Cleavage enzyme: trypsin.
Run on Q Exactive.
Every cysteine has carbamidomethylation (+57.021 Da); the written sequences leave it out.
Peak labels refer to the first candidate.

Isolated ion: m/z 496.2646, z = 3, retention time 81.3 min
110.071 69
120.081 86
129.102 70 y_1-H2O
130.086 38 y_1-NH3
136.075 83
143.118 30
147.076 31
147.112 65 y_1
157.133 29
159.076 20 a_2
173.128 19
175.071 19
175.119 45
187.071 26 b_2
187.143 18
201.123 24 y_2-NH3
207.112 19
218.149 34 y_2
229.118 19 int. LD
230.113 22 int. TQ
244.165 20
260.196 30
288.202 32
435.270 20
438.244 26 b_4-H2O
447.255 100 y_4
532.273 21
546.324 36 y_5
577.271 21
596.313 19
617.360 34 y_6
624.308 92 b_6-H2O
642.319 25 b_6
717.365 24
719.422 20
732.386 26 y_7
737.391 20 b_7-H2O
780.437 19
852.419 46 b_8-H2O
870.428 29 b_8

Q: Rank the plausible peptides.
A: EGLRGELDAVTQAK (99%)

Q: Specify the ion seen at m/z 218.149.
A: m/z 218.149 corresponds to y_2, i.e. the last 2 residues (AK), charge 1+.

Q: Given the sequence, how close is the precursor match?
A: -4.5 ppm, based on a calculated m/z of 496.2669.

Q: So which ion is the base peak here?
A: mz=447.255; ion=y_4; description=the last 4 residues (TQAK), charge 1+